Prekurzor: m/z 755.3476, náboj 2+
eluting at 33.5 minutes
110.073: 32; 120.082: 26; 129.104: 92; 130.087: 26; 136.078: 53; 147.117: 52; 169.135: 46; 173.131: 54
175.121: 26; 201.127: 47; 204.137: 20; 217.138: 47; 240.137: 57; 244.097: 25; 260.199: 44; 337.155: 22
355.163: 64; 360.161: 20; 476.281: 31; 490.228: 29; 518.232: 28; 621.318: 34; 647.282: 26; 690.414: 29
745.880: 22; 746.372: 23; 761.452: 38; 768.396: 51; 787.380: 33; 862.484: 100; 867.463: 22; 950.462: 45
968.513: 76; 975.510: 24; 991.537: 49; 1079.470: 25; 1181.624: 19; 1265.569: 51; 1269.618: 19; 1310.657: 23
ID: LMDAEYANYYTR
Match confidence: tentative, 55%
Precursor neutral mass: 1508.681 Da
Peak annotations:
immonium Y: 136.078
y1: 175.121
a2: 217.138
b3: 360.161
y6: 787.380
y8: 1079.470

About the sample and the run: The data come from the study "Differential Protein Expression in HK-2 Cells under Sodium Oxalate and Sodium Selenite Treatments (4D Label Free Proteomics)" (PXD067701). The sample was taken from Homo sapiens. Digest: trypsin. Mass spectrometer Q Exactive, fragmentation HCD.